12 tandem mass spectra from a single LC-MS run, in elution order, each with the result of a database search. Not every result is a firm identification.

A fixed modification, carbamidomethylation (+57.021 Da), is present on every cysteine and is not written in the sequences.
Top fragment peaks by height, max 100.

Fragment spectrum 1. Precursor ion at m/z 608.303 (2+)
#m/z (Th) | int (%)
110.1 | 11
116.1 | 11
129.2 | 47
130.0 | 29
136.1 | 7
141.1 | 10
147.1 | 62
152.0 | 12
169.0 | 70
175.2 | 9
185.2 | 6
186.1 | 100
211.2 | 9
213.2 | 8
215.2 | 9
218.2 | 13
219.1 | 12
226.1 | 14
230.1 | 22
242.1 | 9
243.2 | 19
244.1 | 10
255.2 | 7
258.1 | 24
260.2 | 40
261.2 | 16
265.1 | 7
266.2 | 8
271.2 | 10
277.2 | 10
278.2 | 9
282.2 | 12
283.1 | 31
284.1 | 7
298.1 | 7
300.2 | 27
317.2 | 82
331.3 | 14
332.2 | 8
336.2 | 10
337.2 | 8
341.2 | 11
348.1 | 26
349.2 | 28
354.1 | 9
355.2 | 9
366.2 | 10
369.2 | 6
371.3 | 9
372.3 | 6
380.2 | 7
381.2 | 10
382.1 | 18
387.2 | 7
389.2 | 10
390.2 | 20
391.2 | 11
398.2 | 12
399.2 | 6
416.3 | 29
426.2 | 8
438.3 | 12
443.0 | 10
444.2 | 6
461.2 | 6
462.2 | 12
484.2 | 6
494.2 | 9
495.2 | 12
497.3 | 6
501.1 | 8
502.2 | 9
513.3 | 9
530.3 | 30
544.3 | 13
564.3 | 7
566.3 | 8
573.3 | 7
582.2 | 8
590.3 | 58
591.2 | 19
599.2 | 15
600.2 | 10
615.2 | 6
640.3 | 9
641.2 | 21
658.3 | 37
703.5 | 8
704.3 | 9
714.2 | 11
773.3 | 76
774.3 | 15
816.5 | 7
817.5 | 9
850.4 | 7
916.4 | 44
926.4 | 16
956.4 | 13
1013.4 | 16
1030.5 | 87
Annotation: 186.1 (b2) | 1030.5 (y9) | 317.2 (y3) | 773.3 (y7) | 169.0 (b2-NH3) | 147.1 (y1) | 129.2 (y1-H2O) | 916.4 (y8) | 260.2 (y2) | 658.3 (y6) | 283.1 (b3-NH3) | 530.3 (y5) | 416.3 (y4) | 300.2 (b3) | 243.2 (y2-NH3) | 1013.4 (y9-NH3) | 774.3 (y7 iso1) | 599.2 (p-H2O^2+) | 956.4 (b9) | 398.2 (y4-H2O) | 513.3 (y5-NH3) | 242.1 (y2-H2O) | 426.2 (b4-NH3) | 387.2 (y7^2+)
Matches:
* GQNE[+14.0157]DQNVGIK - 90%
Modified residues: methylation on E4 | Stretches of unproven order: G1-Q2

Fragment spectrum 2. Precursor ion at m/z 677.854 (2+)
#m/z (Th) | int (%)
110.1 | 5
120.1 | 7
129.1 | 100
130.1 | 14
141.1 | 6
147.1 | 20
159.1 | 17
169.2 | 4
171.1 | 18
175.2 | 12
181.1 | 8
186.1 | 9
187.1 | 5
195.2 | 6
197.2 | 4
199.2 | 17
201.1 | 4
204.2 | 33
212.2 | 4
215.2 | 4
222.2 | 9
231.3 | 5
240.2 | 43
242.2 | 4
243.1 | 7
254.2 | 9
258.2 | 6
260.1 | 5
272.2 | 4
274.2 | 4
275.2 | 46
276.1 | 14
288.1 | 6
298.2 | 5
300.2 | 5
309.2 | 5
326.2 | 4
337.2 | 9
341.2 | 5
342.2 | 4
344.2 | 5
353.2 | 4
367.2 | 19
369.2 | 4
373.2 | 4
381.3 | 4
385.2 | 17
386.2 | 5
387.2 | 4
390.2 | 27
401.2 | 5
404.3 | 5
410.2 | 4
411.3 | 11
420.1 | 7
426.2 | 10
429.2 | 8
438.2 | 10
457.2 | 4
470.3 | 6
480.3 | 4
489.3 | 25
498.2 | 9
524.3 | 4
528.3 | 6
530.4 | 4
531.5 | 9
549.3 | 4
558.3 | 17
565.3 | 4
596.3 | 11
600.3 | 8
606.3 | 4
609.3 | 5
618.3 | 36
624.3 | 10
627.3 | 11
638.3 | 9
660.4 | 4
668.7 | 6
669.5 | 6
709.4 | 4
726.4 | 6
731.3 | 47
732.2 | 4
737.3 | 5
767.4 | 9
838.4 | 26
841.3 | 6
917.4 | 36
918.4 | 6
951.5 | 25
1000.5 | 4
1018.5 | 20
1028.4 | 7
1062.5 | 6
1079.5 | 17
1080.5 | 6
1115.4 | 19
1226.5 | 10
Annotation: 129.1 (y1-H2O) | 731.3 (y7) | 275.2 (y3) | 240.2 (b2) | 917.4 (y8) | 618.3 (y6) | 204.2 (y2) | 390.2 (y4) | 838.4 (a7) | 489.3 (y5) | 1018.5 (y9) | 147.1 (y1) | 1115.4 (y10) | 558.3 (y10^2+) | 159.1 (imm W) | 596.3 (a5) | 1226.5 (y11-NH3) | 624.3 (b5) | 438.2 (b4) | 222.2 (b2-H2O) | 186.1 (y2-H2O) | 337.2 (b3) | 600.3 (y6-H2O) | 1062.5 (b9-H2O) | 918.4 (y8 iso1) | 258.2 (y3-NH3) | 309.2 (a3) | 737.3 (b6) | 373.2 (y4-NH3) | 732.2 (y7 iso1) | 709.4 (a6) | 410.2 (a4) | 606.3 (b5-H2O) | 1000.5 (y9-H2O)
Matches:
* [-18.0106]-EKPTWLEVDAGK - 70%
* other - 30%

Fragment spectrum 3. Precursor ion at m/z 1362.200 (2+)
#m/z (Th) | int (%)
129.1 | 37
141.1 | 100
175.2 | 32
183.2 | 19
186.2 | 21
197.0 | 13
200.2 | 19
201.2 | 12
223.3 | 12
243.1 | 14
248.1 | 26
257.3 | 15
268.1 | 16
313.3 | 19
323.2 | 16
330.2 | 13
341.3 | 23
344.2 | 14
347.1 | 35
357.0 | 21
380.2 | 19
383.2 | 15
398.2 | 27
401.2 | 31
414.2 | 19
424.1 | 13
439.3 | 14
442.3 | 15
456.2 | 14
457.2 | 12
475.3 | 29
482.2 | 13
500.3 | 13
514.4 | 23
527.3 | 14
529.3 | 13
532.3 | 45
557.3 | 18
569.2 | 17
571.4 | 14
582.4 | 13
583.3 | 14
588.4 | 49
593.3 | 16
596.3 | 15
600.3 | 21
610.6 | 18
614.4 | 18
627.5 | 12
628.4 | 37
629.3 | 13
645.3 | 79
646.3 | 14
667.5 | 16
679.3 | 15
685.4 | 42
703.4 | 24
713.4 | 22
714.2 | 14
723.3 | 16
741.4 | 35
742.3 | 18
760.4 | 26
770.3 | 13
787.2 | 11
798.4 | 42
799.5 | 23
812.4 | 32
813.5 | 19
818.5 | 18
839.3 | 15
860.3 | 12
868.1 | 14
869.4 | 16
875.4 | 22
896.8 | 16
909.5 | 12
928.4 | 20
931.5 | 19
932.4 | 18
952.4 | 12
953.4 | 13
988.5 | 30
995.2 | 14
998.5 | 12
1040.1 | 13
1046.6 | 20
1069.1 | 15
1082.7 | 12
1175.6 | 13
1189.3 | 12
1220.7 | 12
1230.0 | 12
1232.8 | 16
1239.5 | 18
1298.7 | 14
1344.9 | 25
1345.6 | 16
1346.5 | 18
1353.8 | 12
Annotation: no ion series assigned
Matches: no peptide assigned

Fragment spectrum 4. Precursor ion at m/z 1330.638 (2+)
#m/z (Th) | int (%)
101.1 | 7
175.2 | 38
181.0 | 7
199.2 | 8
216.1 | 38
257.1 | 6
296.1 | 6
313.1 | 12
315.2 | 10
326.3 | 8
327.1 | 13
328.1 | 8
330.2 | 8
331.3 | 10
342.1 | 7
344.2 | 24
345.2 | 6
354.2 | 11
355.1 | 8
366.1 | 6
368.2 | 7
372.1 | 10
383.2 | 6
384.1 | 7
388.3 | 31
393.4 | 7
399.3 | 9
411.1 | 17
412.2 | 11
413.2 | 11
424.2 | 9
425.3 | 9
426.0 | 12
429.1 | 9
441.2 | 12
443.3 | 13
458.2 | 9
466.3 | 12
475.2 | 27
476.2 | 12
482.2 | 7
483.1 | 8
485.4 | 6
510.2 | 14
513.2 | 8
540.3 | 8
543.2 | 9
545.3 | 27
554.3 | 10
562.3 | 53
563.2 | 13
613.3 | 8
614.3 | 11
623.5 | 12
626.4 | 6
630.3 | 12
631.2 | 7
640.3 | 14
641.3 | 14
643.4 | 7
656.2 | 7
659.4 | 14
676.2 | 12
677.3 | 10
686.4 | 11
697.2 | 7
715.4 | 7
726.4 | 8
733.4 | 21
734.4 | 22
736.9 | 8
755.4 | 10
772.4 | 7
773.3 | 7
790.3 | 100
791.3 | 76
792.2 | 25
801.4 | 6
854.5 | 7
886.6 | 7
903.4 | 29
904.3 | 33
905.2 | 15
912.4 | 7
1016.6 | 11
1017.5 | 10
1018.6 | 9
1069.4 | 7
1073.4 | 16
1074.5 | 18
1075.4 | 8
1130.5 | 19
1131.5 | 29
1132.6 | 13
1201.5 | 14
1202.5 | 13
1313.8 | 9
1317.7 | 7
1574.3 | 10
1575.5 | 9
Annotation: 790.3 (y9) | 562.3 (y6) | 216.1 (b2) | 175.2 (y1) | 388.3 (y4) | 903.4 (y10) | 545.3 (b6) | 475.2 (y5) | 344.2 (b3) | 733.4 (y8) | 1130.5 (y13) | 1073.4 (y12) | 640.3 (b7-H2O) | 1201.5 (y14) | 659.4 (y7-NH3) | 1202.5 (y14 iso1) | 563.2 (y6 iso1) | 327.1 (b3-NH3) | 313.1 (y3-H2O) | 630.3 (a7) | 676.2 (y7) | 476.2 (y5 iso1) | 1016.6 (y11) | 331.3 (y3) | 755.4 (b9-NH3) | 458.2 (y5-NH3) | 326.3 (b3-H2O) | 199.2 (b2-NH3) | 773.3 (y9-NH3) | 1069.4 (b13-NH3) | 697.2 (b8-H2O) | 257.1 (y2-NH3)
Matches:
* SQQSGGLGGSGGLGGGSN[+0.9840]AGGLLGGNSSGGVR - 50%
* SQQSGGLGGSGGLGGGSNAGGLLGGN[+0.9840]SSGGVR - 35%
* other - 15%
Localization is not certain.

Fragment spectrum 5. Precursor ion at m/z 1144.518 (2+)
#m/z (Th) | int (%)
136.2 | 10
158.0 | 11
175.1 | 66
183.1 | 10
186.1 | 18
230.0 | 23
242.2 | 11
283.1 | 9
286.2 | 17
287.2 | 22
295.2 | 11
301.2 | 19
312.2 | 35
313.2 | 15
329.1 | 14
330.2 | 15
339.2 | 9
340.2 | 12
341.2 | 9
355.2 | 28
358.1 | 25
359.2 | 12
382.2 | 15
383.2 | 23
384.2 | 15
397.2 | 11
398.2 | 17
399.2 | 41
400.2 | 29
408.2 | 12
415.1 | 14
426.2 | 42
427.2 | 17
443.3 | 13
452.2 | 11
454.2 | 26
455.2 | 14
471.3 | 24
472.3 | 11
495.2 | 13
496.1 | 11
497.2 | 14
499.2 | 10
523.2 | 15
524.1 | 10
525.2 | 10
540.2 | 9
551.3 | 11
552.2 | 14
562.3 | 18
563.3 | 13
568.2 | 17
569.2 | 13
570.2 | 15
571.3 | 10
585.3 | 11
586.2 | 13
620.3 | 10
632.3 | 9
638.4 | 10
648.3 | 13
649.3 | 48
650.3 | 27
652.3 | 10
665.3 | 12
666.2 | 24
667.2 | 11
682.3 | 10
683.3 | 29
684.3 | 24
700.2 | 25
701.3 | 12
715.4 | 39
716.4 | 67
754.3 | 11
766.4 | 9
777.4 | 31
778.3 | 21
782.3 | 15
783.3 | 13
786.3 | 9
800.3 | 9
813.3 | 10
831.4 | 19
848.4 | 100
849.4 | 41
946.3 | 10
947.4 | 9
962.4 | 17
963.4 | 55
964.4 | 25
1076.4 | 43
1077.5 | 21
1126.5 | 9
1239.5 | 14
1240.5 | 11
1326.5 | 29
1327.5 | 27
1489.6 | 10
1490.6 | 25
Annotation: 848.4 (y7) | 175.1 (y1) | 963.4 (y8) | 649.3 (y5) | 1076.4 (y9) | 399.2 (y3) | 849.4 (y7 iso1) | 312.2 (y2) | 777.4 (y6) | 1326.5 (y11) | 683.3 (b7-NH3) | 400.2 (b4) | 1327.5 (y11 iso1) | 650.3 (y5 iso1) | 454.2 (b5-NH3) | 964.4 (y8 iso1) | 700.2 (b7) | 471.3 (b5) | 383.2 (b4-NH3) | 1077.5 (y9 iso1) | 831.4 (y7-NH3) | 562.3 (y4) | 286.2 (b3) | 962.4 (b9) | 568.2 (b6-NH3) | 782.3 (b8-NH3) | 382.2 (b4-H2O or y3-NH3) | 1239.5 (y10) | 443.3 (a5) | 701.3 (b7 iso1) | 1240.5 (y10 iso1) | 585.3 (b6) | 136.2 (imm Y) | 1489.6 (y12) | 620.3 (y10^2+) | 682.3 (b7-H2O) | 632.3 (y5-NH3)
Matches:
* LGDNANDVYSYLN[+0.9840]AQSYSHR - 80%
* LGDNANDVYSYLNAQ[+0.9840]SYSHR - 20%
Localization is not certain.

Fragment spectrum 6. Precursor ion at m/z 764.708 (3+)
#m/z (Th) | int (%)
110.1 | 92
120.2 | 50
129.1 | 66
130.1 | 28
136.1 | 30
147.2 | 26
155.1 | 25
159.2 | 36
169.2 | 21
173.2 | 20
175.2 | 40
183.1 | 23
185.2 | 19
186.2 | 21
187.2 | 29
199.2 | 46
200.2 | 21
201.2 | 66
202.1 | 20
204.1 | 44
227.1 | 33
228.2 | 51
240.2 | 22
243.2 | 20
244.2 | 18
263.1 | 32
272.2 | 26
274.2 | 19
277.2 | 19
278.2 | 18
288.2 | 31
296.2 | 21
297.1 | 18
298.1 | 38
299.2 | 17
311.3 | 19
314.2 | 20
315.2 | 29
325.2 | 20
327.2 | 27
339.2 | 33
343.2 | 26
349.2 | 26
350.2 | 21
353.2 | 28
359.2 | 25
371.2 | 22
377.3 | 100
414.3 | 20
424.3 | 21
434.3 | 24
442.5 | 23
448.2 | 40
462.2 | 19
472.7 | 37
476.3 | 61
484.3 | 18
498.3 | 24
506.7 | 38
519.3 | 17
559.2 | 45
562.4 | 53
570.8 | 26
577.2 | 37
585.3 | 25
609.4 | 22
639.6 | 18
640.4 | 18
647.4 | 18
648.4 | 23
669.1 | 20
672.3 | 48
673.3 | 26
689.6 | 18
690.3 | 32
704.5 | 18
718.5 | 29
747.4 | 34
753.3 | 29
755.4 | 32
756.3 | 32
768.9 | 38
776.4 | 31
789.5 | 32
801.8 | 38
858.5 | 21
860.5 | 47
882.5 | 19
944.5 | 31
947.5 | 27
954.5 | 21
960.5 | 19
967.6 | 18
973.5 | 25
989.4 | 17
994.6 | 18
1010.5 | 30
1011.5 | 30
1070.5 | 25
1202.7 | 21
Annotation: 377.3 (b3) | 110.1 (imm H) | 129.1 (y1-H2O) | 476.3 (b4) | 562.4 (b10^2+) | 120.2 (imm F) | 204.1 (y2) | 801.8 (y14^2+) | 768.9 (b14^2+) | 577.2 (b5) | 756.3 (y6) | 690.3 (b6) | 315.2 (y3-H2O) | 753.3 (y13^2+) | 349.2 (a3) | 147.2 (y1) | 359.2 (b3-H2O) | 585.3 (y10^2+) | 1070.5 (y9) | 498.3 (b9^2+) | 240.2 (b2) | 609.4 (y5) | 858.5 (b8 or y15^2+) | 186.2 (y2-H2O) | 669.1 (b12^2+) | 462.2 (y4) | 639.6 (y17^3+) | 704.5 (b13^2+)
Matches:
* [-18.0106]-EQHVTIPAHQVNAEFFEEGK - 75%
* other - 25%

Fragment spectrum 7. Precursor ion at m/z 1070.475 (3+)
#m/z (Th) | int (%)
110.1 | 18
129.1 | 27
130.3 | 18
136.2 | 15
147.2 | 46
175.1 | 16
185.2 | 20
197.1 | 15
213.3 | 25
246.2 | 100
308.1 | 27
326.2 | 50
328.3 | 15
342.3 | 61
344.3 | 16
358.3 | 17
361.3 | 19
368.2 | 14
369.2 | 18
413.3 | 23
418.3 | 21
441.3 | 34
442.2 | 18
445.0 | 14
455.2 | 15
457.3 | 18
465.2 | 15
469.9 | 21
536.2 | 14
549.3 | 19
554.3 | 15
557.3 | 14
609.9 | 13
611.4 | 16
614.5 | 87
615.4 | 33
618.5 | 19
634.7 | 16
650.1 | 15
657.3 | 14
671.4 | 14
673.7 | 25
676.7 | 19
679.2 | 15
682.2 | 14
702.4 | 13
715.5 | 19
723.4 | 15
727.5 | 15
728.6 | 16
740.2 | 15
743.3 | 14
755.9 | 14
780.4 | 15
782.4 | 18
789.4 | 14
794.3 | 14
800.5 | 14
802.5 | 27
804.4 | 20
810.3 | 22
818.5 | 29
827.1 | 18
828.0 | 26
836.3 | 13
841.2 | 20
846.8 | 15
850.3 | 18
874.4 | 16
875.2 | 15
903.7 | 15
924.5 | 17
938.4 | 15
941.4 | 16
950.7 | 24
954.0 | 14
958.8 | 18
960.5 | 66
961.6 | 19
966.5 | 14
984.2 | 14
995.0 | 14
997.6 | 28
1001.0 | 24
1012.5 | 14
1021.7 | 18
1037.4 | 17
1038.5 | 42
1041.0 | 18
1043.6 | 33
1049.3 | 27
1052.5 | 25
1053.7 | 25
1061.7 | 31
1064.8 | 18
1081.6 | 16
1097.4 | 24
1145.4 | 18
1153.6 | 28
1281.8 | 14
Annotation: 246.2 (y2) | 614.5 (y6) | 960.5 (y10) | 147.2 (y1) | 615.4 (y6 iso1) | 818.5 (b14^2+) | 802.5 (y8) | 950.7 (y18^2+ or b26^3+) | 1001.0 (y19^2+) | 418.3 (y4) | 469.9 (b7^2+) | 361.3 (y3) | 961.6 (y10 iso1) | 715.5 (y7) | 110.1 (imm H) | 1064.8 (p-H2O^3+) | 136.2 (imm Y) | 938.4 (b7) | 903.7 (y9)
Matches:
* CM[+31.9898]QM[+15.9949]AMHGVDTPIDYLNSHGTSTPVGDVK - 35%
* CMQM[+31.9898]AM[+15.9949]HGVDTPIDYLNSHGTSTPVGDVK - 35%
* CM[+31.9898]QMAM[+15.9949]HGVDTPIDYLNSHGTSTPVGDVK - 15%
Localization is not certain.

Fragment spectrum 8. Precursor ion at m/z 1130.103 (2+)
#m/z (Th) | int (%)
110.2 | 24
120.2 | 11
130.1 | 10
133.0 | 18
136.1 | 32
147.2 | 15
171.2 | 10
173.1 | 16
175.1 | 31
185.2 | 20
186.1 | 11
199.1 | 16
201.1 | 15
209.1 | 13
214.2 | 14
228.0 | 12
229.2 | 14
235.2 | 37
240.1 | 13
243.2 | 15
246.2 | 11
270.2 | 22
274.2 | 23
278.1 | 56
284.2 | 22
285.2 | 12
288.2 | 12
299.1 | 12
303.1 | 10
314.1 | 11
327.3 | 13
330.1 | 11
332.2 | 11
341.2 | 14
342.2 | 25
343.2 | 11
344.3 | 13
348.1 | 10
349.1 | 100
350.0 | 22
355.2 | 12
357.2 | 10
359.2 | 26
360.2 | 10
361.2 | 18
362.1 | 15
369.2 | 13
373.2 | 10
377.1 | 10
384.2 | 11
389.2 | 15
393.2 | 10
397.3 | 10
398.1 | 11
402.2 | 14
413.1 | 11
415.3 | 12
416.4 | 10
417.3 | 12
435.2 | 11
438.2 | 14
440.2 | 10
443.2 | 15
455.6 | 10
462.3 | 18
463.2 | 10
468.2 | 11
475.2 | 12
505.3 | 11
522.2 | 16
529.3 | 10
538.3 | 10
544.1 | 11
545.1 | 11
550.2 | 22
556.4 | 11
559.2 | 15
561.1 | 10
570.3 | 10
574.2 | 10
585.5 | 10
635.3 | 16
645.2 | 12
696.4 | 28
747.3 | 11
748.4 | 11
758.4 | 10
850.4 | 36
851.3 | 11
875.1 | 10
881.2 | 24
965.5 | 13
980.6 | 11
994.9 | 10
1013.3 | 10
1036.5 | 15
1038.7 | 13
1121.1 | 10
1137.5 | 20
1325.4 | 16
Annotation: 696.4 (y6) | 110.2 (imm H) | 284.2 (y2) | 550.2 (b5) | 199.1 (b2-H2O) | 522.2 (a5) | 147.2 (y1) | 355.2 (y3) | 299.1 (b3-NH3) | 288.2 (a3) | 413.1 (b4) | 468.2 (y4) | 120.2 (imm F) | 980.6 (y9) | 130.1 (y1-NH3) | 1121.1 (p-H2O^2+)
Matches:
* TN[+0.9840]VPHIFAIGDIVGQPMLAHK - 80%
* other - 20%

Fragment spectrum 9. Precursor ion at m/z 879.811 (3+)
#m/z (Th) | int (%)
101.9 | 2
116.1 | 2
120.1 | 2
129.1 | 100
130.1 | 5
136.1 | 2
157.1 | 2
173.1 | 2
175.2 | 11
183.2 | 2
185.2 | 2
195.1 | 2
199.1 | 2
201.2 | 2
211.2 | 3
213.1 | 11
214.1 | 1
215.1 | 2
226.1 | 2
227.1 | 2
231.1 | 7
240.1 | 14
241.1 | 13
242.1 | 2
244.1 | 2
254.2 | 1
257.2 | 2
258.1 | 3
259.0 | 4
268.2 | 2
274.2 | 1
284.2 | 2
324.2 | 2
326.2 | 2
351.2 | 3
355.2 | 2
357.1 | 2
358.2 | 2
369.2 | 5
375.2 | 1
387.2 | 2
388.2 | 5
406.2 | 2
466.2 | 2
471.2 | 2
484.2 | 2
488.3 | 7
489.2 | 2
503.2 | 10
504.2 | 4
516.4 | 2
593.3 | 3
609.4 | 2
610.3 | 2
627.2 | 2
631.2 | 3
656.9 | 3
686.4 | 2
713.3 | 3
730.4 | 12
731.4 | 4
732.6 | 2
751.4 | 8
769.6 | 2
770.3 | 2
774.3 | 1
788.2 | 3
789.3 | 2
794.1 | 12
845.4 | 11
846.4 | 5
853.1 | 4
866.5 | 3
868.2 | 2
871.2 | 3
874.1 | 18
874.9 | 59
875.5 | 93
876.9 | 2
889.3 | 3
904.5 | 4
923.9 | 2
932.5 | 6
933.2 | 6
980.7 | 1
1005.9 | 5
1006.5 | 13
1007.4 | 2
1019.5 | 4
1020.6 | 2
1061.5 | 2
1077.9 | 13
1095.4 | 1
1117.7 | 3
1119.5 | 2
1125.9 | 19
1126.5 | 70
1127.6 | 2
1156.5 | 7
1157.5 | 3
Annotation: 1126.5 (y19^2+) | 874.9 (y15^2+) | 874.1 (p-H2O^3+) | 1077.9 (y18^2+) | 1006.5 (y17^2+) | 794.1 (y20^3+) | 730.4 (y6) | 175.2 (y1) | 845.4 (y7) | 231.1 (a2) | 488.3 (y4) | 1156.5 (y10) | 932.5 (y16^2+) | 369.2 (b3-H2O) | 846.4 (y7 iso1) | 731.4 (y6 iso1) | 259.0 (b2) | 656.9 (y11^2+) | 1157.5 (y10 iso1) | 889.3 (b7) | 157.1 (y1-H2O) | 471.2 (y4-NH3) | 484.2 (b4) | 489.2 (y4 iso1)
Matches:
* EEKPE[+14.0157]FDPILLRPVDDLELTVR - 90%
Modified residues: methylation on E5 | Stretches of unproven order: P8-L11, P13-D15, L17-E18, L19-V21

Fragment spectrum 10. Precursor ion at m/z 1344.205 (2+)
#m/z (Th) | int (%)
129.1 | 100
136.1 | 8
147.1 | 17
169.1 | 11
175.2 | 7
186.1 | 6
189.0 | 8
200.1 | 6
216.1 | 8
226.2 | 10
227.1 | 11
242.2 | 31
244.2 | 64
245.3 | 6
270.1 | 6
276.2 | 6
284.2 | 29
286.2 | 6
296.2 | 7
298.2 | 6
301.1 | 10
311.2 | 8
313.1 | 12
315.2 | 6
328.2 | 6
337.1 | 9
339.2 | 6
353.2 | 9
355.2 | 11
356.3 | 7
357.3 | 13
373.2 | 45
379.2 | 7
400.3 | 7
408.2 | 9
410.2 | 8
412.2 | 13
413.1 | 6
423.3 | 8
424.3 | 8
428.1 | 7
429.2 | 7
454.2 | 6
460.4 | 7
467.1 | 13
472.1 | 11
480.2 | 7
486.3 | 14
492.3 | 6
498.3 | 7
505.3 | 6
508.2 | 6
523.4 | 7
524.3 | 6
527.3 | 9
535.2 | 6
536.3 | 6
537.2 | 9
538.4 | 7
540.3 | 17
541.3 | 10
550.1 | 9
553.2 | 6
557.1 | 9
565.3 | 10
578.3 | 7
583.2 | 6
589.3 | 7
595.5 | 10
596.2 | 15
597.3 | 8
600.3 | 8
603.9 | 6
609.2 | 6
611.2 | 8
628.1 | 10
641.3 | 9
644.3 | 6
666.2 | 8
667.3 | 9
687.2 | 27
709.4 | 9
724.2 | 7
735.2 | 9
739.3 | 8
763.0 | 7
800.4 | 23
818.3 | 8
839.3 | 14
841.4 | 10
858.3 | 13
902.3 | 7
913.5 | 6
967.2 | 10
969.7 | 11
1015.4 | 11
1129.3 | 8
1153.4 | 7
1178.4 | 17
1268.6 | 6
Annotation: no ion series assigned
Matches: unidentified

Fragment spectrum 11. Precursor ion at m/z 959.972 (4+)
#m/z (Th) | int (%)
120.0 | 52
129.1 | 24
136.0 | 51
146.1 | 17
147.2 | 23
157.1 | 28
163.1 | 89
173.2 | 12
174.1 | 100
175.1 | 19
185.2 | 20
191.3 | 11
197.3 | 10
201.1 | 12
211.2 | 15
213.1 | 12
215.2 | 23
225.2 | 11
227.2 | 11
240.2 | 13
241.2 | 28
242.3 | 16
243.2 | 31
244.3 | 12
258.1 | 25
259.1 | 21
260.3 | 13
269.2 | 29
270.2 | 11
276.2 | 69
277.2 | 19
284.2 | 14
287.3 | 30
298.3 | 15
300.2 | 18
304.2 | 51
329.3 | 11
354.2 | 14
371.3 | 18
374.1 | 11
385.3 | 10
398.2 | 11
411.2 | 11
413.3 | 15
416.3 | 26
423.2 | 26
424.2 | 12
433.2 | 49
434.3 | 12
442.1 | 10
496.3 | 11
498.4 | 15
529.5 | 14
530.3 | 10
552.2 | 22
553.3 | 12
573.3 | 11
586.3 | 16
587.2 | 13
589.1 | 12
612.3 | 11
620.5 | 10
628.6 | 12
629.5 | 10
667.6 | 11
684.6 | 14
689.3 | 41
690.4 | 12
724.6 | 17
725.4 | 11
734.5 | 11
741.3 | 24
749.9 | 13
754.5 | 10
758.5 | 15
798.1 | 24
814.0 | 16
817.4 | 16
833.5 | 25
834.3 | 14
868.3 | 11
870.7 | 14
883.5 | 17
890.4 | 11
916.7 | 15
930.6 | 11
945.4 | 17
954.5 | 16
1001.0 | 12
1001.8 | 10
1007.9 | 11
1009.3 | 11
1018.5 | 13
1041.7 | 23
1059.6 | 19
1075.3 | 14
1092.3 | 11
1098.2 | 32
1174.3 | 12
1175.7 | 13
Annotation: 163.1 (a1) | 276.2 (y2) | 120.0 (imm F) | 136.0 (imm Y) | 304.2 (b2) | 433.2 (b3) | 689.3 (y5) | 1098.2 (y27^3+) | 423.2 (y3) | 258.1 (y2-H2O) | 129.1 (y1-H2O) | 147.2 (y1) | 552.2 (y4) | 1059.6 (y8) | 817.4 (y6 or b7) | 1075.3 (y17^2+) | 1018.5 (y16^2+) | 434.3 (b3 iso1) | 690.4 (y5 iso1) | 930.6 (y7)
Matches:
* W[+3.9949]LELGLTDEEKQNQLEQLAEQYDELKHEFEK - 90%
Modified residues: oxidation to kynurenine on W1 | Stretches of unproven order: W1-L2, G5-Q14, E16-D23, L25-K26

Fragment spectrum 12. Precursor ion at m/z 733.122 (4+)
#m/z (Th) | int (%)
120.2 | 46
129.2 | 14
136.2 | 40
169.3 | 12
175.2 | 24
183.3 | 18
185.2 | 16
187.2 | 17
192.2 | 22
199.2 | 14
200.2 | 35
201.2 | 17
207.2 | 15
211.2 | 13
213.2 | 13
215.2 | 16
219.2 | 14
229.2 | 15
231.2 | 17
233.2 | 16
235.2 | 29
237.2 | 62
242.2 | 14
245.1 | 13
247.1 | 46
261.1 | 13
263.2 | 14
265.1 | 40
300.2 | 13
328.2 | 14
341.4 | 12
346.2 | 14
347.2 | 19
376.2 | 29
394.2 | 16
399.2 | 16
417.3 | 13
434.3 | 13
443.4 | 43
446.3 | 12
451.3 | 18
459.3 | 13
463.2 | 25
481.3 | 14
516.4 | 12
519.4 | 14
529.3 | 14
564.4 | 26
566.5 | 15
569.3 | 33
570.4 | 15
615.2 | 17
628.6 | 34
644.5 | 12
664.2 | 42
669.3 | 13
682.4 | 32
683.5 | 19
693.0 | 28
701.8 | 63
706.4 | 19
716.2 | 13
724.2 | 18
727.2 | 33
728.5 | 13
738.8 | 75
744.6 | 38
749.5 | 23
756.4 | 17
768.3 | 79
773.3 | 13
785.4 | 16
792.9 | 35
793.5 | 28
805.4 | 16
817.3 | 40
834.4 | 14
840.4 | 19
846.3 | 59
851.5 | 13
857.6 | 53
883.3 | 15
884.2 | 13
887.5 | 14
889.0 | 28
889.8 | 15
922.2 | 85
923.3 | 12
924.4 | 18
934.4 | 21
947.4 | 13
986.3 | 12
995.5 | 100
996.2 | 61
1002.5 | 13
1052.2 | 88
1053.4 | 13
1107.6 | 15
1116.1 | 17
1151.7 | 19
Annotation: 1052.2 (y18^2+) | 922.2 (y16^2+) | 768.3 (y20^3+ or b19^3+) | 237.2 (a2) | 857.6 (y15^2+) | 120.2 (imm F) | 136.2 (a1) | 265.1 (b2) | 817.3 (y21^3+) | 628.6 (y6) | 175.2 (y1) | 481.3 (b4)
Matches:
* M[+31.9898]TESFAQLFEESLKEIETRPGSIVR - 85%
* other - 15%
Modified residues: dioxidation on M1 | Stretches of unproven order: M1-T2, E3-S4, F5-Q7, L8-F9, E11-R19, P20-V24

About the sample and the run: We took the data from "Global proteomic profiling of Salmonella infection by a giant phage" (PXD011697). The biological source of the sample is Salmonella phage SPN3US. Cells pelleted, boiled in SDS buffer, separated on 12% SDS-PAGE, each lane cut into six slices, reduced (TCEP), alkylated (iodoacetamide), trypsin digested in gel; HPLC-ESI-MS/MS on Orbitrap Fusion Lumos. Recorded for this sample: material: cells; medium: M9CA medium with glucose. Digest: trypsin. The instrument was Orbitrap Fusion Lumos. MS2 resolution: low (0.5 m/z tolerance).